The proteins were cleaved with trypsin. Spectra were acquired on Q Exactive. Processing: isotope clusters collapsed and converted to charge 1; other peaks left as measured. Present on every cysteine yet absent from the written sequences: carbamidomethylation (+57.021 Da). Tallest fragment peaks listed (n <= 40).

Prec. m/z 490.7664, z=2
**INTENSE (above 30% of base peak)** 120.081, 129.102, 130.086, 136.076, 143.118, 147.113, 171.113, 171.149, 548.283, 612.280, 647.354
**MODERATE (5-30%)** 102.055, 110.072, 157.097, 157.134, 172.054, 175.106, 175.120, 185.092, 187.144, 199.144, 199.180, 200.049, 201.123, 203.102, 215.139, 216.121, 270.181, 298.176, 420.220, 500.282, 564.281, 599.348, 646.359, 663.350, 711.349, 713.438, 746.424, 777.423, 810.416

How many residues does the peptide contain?
A total of 9 residues.

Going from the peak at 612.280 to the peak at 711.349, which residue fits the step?
A residue mass of 99.068, that of valine (V), matches the observed gap of 99.069.

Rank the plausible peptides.
AVVVGNM(ox)FK
Confidence: firm
Other candidates: none close

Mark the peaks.
  147.113 y1
  612.280 y5
  711.349 y6
  810.416 y7
  171.113 b2
  270.181 b3
  129.102 y1-H2O
  130.086 y1-NH3
  548.283 y5-CH4SO
  647.354 y6-CH4SO
  746.424 y7-CH4SO
  143.118 a2
  157.097 int VG
  171.149 int VV-CO
  199.144 int VV
  120.081 imm. F